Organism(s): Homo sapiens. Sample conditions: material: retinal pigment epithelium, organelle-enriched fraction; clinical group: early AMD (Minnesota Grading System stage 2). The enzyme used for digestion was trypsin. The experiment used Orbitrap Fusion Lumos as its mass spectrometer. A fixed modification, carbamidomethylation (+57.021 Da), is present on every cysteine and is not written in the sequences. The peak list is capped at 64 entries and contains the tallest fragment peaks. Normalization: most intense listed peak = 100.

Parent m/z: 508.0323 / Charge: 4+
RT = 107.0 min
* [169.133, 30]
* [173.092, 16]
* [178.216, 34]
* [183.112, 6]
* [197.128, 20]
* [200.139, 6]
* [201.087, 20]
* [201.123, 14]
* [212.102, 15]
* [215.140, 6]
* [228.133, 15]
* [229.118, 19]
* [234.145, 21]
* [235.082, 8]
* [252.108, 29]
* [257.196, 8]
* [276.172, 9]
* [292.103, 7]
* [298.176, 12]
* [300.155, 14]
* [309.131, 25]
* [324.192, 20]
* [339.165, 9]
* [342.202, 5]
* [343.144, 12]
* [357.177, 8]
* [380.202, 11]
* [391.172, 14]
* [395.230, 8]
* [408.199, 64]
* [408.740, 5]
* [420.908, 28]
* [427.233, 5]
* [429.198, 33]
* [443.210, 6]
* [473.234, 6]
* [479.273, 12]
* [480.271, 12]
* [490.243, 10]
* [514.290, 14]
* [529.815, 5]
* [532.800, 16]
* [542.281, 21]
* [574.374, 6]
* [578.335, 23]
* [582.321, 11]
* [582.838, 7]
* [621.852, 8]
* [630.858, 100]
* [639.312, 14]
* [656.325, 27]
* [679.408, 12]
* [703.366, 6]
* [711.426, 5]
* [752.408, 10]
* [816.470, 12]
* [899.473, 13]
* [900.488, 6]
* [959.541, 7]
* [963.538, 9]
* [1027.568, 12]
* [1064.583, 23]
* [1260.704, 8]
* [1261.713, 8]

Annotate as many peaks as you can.
y_2 234.145; y_6 679.408; y_7 816.470; y_7++ 408.740; y_8 963.538; y_9 1064.583; y_9++ 532.800; y_11 1260.704; y_11++ 630.858; y_11+++ 420.908; b_2 201.087; b_3 300.155; b_4 429.198; b_5 542.281; b_6 656.325; y_11-H2O++ 621.852; a_2 173.092; int. PVT 298.176; int. VEI-H2O 324.192; int. EIN-H2O 339.165; int. VEI 342.202; int. EIN 357.177; y_11 iso1 1261.713

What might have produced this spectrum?
AEVEINIPVTFHGLFKKS, very strong

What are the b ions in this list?
b2, b3, b4, b5 and b6.

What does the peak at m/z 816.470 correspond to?
m/z 816.470 = y_7; the last 7 residues (HGLFKKS), charge 1+.

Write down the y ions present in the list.
y2, y6, y7, y8, y9 and y11.